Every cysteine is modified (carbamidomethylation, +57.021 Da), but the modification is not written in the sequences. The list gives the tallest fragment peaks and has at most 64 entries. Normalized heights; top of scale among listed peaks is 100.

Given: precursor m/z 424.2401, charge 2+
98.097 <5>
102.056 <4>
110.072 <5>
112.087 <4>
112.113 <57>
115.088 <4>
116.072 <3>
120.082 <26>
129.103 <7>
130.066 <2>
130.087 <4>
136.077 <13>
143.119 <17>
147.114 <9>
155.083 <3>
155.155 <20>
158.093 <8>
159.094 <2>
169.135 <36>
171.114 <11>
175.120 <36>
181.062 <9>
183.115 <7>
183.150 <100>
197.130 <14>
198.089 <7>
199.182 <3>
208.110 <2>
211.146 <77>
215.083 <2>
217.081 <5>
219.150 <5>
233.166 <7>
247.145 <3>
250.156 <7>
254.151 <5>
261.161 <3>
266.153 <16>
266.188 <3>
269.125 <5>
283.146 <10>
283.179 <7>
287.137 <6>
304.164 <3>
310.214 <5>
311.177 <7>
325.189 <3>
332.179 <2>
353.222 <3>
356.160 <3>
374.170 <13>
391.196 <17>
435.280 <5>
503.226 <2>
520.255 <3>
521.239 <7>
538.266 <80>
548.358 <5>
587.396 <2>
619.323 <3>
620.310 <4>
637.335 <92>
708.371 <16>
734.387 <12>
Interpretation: [+26.0157]-IAVFSER (fairly confident)
Error: +6.7 ppm; Share of listed intensity explained: 69%; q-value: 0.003; Observed mass: 846.466 Da
Identified fragments: 102.06: immonium E; 112.09: immonium R-NH3; 112.11: a1; 120.08: immonium F; 143.12: internal AV-CO; 158.09: y1-NH3; 171.11: internal AV; 175.12: y1; 183.15: a2; 211.15: b2; 219.15: internal VF-CO; 247.15: internal VF; 287.14: y2-NH3; 304.16: y2; 310.21: b3; 374.17: y3-NH3; 391.20: y3; 520.26: y4-H2O; 521.24: y4-NH3; 538.27: y4; 619.32: y5-H2O; 620.31: y5-NH3; 637.34: y5; 708.37: y6

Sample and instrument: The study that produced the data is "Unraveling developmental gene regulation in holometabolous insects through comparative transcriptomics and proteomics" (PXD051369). Origin (species): Bombyx mori. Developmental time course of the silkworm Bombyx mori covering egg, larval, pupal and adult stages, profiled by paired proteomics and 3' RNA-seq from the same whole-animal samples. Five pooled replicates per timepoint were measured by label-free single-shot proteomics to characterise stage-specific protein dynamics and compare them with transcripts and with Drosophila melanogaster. Experimental condition: material: whole animal; time: egg, freshly laid (white); stage: egg. The digesting enzyme was trypsin. How were the spectra acquired? On Orbitrap Exploris 480, using HCD.